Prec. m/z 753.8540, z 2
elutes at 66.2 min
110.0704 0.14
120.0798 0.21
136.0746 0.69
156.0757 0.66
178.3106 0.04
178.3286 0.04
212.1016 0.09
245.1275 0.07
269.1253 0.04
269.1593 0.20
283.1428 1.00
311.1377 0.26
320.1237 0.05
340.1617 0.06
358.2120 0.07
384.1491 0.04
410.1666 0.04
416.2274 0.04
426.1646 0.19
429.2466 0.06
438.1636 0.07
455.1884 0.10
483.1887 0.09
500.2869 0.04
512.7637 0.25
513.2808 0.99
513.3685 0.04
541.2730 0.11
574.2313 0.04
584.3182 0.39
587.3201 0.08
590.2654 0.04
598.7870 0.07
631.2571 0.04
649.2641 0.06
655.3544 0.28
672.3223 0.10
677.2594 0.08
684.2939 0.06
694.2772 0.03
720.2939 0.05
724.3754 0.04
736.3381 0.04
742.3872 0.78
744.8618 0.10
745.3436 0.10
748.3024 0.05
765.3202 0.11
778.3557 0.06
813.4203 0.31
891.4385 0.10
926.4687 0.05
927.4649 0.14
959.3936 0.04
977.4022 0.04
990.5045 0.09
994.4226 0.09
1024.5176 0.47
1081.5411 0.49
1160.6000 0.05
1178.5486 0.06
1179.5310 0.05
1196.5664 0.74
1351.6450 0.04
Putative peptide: YFDGPNASAAPFLH
P(correct): 99%
Alternative assignments: none in contention
Modified residues: none
Elemental formula: C71H95N17O20
Error: -0.3 ppm
Cleavages seen: 13 of 13
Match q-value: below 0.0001
Observed mass: 1505.693 Da
Cleavage: one end was not made by the enzyme
Order not shown by the fragments: none
Peak assignments:
156.0757,y(1)
269.1593,y(2)
416.2274,y(3)
513.2808,y(4)
584.3182,y(5)
655.3544,y(6)
742.3872,y(7)
813.4203,y(8)
927.4649,y(9)
1024.5176,y(10)
512.7637,y(10)++
1081.5411,y(11)
541.2730,y(11)++
1196.5664,y(12)
598.7870,y(12)++
672.3223,y(13)++
311.1377,b(2)
426.1646,b(3)
483.1887,b(4)
694.2772,b(6)
765.3202,b(7)
994.4226,b(10)
724.3754,y(7)-H2O
1178.5486,y(12)-H2O
1179.5310,y(12)-NH3
677.2594,b(6)-NH3
977.4022,b(10)-NH3
283.1428,a(2)
455.1884,a(4)
745.3436,parent-NH3++
212.1016,int. PN
245.1275,int. PF
269.1253,int. GPN
320.1237,int. FDG
340.1617,int. GPNA
358.2120,int. PFL
384.1491,int. DGPN
429.2466,int. APFL
110.0704,imm H
120.0798,imm F
136.0746,imm Y

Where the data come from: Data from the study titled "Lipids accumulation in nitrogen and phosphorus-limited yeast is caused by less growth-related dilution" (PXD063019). The study covers Yarrowia lipolytica and Rhodotorula toruloides. The sample: strain: IFO0880; material: cells; method: label-free data-dependent acquisition, Orbitrap Fusion Lumos. The digestion used trypsin. The data were collected using HCD fragmentation.